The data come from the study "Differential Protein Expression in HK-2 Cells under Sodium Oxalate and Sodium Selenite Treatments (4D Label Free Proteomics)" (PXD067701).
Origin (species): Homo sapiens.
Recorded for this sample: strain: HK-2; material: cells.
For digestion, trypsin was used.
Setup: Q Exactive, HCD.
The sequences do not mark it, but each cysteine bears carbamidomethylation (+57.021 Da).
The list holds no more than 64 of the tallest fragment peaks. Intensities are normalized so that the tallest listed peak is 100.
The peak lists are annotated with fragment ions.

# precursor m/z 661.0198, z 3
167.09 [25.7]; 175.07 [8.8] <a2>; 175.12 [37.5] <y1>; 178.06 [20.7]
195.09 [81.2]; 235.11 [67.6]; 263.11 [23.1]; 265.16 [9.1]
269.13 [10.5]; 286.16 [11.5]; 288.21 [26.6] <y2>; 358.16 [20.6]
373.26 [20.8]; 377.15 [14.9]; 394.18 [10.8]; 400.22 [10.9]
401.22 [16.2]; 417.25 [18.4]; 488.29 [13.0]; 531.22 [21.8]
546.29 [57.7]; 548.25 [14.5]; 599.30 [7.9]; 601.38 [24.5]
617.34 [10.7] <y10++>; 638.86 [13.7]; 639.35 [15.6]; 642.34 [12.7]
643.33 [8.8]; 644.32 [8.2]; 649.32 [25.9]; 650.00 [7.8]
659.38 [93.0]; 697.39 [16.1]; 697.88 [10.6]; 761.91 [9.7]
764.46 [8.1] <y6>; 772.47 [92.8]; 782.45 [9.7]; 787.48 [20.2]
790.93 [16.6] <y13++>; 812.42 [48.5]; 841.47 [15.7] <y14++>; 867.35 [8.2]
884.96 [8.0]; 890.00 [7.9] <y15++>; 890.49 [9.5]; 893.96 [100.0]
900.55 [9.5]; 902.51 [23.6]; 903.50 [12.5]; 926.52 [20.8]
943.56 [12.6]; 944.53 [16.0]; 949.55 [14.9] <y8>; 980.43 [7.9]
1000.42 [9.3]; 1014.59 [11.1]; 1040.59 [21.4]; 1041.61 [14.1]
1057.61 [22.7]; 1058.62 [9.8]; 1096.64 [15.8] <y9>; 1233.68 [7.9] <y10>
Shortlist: {"DSPTALYHFNASLYLLR": "85%"}
Mods: none
Mass error: +13.6 ppm
Share of listed intensity explained: 12%
Cleavages seen: 9 of 16
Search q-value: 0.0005
Protein match: Myb-binding protein 1A (MYBBP1A, Q9BQG0)
Protein's organism: Homo sapiens
Measured neutral mass: 1980.038 Da
Specificity: one end was not made by the enzyme